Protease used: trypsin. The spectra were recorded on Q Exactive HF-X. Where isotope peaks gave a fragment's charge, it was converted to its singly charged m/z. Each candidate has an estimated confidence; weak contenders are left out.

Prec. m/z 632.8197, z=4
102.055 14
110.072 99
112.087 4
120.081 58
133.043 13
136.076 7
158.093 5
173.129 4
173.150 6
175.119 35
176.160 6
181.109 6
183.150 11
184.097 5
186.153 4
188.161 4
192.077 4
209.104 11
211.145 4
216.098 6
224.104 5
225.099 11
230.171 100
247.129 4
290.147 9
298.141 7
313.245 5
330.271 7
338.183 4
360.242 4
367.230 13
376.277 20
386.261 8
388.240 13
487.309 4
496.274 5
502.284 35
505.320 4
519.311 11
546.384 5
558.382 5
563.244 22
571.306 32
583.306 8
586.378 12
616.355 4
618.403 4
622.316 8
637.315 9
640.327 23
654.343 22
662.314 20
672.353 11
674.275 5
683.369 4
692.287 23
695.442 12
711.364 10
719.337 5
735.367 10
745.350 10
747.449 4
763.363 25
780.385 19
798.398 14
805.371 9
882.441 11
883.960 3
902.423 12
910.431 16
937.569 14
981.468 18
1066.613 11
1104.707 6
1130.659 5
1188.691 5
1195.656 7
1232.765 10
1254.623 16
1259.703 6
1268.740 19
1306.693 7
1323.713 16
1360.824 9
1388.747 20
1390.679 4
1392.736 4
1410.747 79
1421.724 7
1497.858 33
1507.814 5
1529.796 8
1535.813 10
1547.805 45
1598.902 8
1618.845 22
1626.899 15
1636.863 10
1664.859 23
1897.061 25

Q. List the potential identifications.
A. (tmt)-GTNC(cam)TFAHSQEELEK(tmt)YR
Match confidence: 99%

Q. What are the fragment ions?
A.
102.06	imm(E)
110.07	imm(H)
112.09	imm(R-NH3)
120.08	imm(F)
133.04	imm(C(cam))
136.08	imm(Y)
158.09	y1-NH3
175.12	y1
181.11	internal AH-CO
209.10	internal AH
216.10	internal TN
225.10	internal HS
230.17	intact tag
338.18	y2
360.24	a2
388.24	b2
487.31	internal EK(tmt)
502.28	b3
662.31	b4
695.44	y3
735.37	a5
745.35	b5-H2O
763.36	b5
882.44	a6
910.43	b6
937.57	y5
981.47	b7
1066.61	y6
1195.66	y7
1306.69	y8-NH3
1323.71	y8
1392.74	y9-H2O
1410.75	y9
1529.80	y10-H2O
1547.81	y10
1618.85	y11

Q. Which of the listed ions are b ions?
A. b2, b3, b4, b5, b6 and b7.

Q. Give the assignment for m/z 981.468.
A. Ion b7 is the peak at m/z 981.468: the first 7 residues (GTNCTFA), charge 1+.